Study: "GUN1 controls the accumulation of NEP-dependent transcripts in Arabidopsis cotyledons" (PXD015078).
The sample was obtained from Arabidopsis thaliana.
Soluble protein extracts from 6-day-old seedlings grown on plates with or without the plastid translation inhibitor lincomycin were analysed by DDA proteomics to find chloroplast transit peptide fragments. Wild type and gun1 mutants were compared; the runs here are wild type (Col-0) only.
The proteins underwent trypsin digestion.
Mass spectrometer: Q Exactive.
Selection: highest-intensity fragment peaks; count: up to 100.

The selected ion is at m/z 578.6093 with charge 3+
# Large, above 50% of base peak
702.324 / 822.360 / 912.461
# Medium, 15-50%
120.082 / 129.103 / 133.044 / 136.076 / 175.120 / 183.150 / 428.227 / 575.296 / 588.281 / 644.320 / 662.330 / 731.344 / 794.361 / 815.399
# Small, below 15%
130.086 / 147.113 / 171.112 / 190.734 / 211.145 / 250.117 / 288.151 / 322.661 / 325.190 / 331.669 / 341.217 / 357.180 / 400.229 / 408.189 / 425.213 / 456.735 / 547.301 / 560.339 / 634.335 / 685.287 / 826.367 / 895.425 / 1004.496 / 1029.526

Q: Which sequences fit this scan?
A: RAEAFSC(cam)PINYYSR, probability 99%

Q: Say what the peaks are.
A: 120.082: Imm-F; 133.044: Imm-C(cam); 136.076: Imm-Y; 175.120: y(1); 183.150: int PI-CO; 211.145: int PI; 288.151: b(5)^2+; 322.661: b(6)-H2O^2+; 325.190: int PIN; 331.669: b(6)^2+; 400.229: a(4); 408.189: y(3)-NH3; 425.213: y(3); 428.227: b(4); 456.735: y(7)^2+; 547.301: a(5); 575.296: b(5); 588.281: y(4); 634.335: a(6); 644.320: b(6)-H2O; 662.330: b(6); 702.324: y(5); 794.361: a(7); 822.360: b(7); 912.461: y(7)

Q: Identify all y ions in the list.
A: y1, y3, y4, y5 and y7.

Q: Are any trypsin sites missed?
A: The enzyme failed to cut after R1, giving a count of 1.

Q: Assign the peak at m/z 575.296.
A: Peak at m/z 575.296, assigned b(5): the first 5 residues (RAEAF), charge 1+.